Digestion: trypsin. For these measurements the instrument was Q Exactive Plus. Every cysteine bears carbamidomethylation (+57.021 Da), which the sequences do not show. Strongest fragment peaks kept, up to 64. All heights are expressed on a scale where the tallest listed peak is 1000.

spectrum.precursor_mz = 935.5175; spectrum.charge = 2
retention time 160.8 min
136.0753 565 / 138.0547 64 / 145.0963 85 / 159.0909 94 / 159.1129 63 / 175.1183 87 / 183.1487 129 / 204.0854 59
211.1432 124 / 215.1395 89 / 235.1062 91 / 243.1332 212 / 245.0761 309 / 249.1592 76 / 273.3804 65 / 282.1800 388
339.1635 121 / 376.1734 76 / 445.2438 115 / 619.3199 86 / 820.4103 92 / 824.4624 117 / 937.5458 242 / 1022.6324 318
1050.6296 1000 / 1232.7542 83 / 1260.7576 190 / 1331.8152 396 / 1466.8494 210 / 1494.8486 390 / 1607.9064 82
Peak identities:
- 376.17: y3 +IED
- 820.41: y7
- 215.14: b2 +TL
- 824.46: b7
- 937.55: b8 +L
- 1050.63: b9 +L
- 1260.76: b11 +PL
- 1331.82: b12 +A
- 1494.85: b13 +Y
- 245.08: y2-18
- 1022.63: a9
- 183.15: PL-28 internal
- 211.14: PL internal
- 235.11: AY internal
- 243.13: EL internal
- 282.18: PLA internal
- 445.24: PLAY internal
- 136.08: immonium Y
Proposed sequence: TLRPLNELLPLAYIED
Est. probability: 90%
PTMs: none
Theoretical neutral mass: 1869.0248 Da
Error: -2.3 ppm
Bond coverage: 7 of 15
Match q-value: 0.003
Neutral mass: 1869.020 Da
Cleavage: one end was not made by the enzyme